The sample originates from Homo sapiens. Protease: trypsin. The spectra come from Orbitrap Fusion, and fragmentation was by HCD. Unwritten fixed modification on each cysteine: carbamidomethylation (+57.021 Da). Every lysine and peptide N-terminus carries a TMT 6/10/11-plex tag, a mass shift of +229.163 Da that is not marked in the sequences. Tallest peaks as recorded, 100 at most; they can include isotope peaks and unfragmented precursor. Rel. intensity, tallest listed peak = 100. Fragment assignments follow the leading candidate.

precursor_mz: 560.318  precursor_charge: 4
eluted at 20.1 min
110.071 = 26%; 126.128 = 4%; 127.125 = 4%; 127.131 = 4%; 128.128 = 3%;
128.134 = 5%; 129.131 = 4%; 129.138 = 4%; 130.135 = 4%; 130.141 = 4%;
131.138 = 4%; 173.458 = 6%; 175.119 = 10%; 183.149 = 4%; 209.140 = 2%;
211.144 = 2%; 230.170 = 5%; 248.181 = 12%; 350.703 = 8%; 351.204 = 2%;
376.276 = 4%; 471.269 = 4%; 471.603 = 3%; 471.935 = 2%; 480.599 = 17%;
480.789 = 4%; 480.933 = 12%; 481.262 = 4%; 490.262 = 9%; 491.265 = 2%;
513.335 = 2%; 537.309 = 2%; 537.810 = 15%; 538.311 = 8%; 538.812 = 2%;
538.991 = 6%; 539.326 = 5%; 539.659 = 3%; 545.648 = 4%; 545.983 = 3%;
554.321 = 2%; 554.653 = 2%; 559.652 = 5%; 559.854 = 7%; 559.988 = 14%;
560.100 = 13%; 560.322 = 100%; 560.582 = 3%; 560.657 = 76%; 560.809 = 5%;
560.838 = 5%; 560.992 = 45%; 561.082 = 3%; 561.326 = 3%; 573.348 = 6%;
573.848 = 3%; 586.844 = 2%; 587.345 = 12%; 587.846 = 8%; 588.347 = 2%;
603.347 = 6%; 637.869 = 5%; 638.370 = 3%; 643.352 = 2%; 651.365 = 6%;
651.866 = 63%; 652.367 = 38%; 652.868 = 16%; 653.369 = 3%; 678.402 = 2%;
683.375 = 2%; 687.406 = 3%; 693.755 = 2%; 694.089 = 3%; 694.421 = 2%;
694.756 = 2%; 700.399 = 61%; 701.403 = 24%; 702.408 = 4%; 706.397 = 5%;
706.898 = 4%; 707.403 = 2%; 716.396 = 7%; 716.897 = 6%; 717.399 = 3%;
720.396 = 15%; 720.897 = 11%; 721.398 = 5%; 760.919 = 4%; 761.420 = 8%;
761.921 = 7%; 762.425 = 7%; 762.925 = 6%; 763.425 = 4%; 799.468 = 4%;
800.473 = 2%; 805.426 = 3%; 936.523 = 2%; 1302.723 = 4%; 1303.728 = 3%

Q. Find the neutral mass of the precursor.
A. With 1.00728 as the proton mass, (m/z − 1.00728) × 4 = 2237.243 Da.

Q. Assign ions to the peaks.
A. y1 +R at 175.119, y4 +SLD at 490.262, y5 +L at 603.347, y6 +P at 700.399, y6²⁺ at 350.703, y7 +V at 799.468, y8 +H at 936.523, b4²⁺ at 480.789, b5²⁺ +N at 537.810, b6²⁺ +V at 587.345, b7 +E at 1302.723, b7²⁺ at 651.866, b8²⁺ +H at 720.396, b8³⁺ at 480.599, y6-NH3 at 683.375, b7-NH3²⁺ at 643.352, b9-H2O²⁺ at 760.919, b9-NH3²⁺ at 761.420, int. PL-CO at 183.149, int. PL at 211.144, imm. H at 110.071, whole tag at 230.170, tag reporter at 126.128, tag reporter at 127.125, tag reporter at 127.131, tag reporter at 128.128, tag reporter at 128.134, tag reporter at 129.131, tag reporter at 129.138, tag reporter at 130.135, tag reporter at 130.141, tag reporter at 131.138, y6²⁺ iso1 at 351.204, b8³⁺ iso1 at 480.933, y4 iso1 at 491.265, b5²⁺ iso1 at 538.311, b5²⁺ iso2 at 538.812, b6²⁺ iso1 at 587.846, b6²⁺ iso2 at 588.347, b7²⁺ iso1 at 652.367, b7²⁺ iso2 at 652.868, b7²⁺ iso3 at 653.369, y6 iso1 at 701.403, y6 iso2 at 702.408, b8²⁺ iso1 at 720.897, b8²⁺ iso2 at 721.398, b9-NH3²⁺ iso1 at 761.921, b9-NH3²⁺ iso2 at 762.425, b9-NH3²⁺ iso3 at 762.925, y7 iso1 at 800.473, b7 iso1 at 1303.728

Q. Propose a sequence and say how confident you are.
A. KNMQNVEHVPLSLDR
Probability correct: 0.99

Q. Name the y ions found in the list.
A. y1, y4, y5, y6, y7 and y8.

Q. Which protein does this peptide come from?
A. Proteasome subunit beta type-1 (PSMB1, P20618), residues 184 to 198.